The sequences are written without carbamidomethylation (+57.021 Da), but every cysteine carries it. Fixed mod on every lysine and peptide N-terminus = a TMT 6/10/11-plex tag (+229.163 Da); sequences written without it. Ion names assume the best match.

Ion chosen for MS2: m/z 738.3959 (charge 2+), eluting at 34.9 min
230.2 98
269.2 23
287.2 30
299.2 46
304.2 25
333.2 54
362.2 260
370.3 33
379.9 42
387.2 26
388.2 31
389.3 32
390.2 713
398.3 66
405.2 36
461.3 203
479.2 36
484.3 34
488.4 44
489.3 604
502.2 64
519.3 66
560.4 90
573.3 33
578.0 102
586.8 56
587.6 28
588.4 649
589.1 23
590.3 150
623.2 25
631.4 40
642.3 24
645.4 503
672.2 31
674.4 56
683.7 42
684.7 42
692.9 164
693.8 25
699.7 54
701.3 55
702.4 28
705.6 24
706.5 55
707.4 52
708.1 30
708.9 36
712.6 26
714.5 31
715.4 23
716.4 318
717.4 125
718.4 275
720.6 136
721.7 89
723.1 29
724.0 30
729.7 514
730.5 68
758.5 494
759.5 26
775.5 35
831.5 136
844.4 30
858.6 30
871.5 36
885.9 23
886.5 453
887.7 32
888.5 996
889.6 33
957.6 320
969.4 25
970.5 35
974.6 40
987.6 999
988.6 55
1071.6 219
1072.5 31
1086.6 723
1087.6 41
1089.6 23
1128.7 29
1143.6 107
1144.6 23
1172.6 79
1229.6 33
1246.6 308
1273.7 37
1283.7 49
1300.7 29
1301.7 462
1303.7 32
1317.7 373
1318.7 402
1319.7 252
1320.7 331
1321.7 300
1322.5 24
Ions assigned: y9 (987.6); y8 (888.5); y10 (1086.6); b1 (390.2); b3 (588.4); b2 (489.3); parent-H2O²⁺ (729.7); b4 (645.4); b5 (758.5); b10 (1301.7); b6 (886.5); b7 (957.6); y6 (718.4); a1 (362.2); b8 (1071.6); a2 (461.3); y5 (590.3); y7 (831.5); a3 (560.4); b9 (1172.6); y4 (519.3); y4-NH3 (502.2); y9 isotope (988.6); b10-H2O (1283.7); y10 isotope (1087.6); a10 (1273.7); y3 (405.2); y8-NH3 (871.5); y9-NH3 (970.5); y5-NH3 (573.3); y8 isotope (889.6); b6 isotope (887.7); b8 isotope (1072.5); y3-NH3 (388.2); a6 (858.6); b5 isotope (759.5); y3-H2O (387.2); y2 (304.2)
First choice: CVVGIQANTER (0.99)
Theoretical neutral mass: 1474.7765 Da
Share of listed intensity explained: 66%
Bond coverage: 10 of 10
Protein: Fumarate hydratase, mitochondrial (FH, P07954)
Protein positions: 434-444
Organism: Homo sapiens
Neutral mass: 1474.777 Da
Specificity: one end was not made by the enzyme

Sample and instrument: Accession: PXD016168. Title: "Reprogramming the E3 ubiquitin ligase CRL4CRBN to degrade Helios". Sampled organism(s): Homo sapiens. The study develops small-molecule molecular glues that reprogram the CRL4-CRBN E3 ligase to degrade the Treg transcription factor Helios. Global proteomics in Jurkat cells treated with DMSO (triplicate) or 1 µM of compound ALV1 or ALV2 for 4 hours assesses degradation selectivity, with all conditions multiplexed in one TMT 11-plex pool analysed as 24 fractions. Conditions of this sample: run type: fraction series; strain: Jurkat; material: cells; health: T-cell acute lymphoblastic leukemia cell line; time: 4 hours; tmt channels: vehicle (DMSO) x3, ALV1 1 µM, ALV2 1 µM; fraction: 10. The digestion used trypsin. Measured on Orbitrap Fusion Lumos (CID). MS2 resolution: low (0.5 m/z tolerance).